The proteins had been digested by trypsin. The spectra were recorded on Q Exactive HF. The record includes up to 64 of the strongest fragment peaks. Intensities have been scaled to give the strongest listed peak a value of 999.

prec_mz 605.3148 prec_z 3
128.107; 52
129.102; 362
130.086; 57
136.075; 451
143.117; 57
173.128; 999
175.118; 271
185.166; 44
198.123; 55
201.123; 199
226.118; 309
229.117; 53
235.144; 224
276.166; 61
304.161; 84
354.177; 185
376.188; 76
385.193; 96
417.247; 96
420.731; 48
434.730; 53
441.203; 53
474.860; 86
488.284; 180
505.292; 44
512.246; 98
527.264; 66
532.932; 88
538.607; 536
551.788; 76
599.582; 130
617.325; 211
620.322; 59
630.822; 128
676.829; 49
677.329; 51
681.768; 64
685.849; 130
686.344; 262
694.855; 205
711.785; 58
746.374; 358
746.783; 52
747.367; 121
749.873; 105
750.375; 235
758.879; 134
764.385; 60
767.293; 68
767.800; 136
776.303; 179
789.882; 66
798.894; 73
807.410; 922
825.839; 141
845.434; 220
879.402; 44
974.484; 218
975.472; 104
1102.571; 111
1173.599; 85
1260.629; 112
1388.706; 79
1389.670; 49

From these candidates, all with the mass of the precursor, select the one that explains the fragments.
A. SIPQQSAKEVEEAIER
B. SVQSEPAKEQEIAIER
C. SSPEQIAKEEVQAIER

A, i.e. SIPQQSAKEVEEAIER.

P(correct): 99%
Labelled peaks:
a2	173.128
y1	175.118
internal PQ-CO	198.123
b2	201.123
internal PQ	226.118
internal EV	229.117
y2	304.161
internal PQQ	354.177
y3	417.247
b8++	420.731
y4	488.284
internal PQQSA	512.246
y14+++	538.607
y9++	551.788
y5	617.325
y11++	630.822
y12-H2O++	685.849
y12-NH3++	686.344
y12++	694.855
y6	746.374
b14-NH3++	747.367
y13-H2O++	749.873
y13-NH3++	750.375
y13++	758.879
y14-NH3++	798.894
y14++	807.410
y7	845.434
y8	974.484
y9	1102.571
y10	1173.599
y11	1260.629
y12	1388.706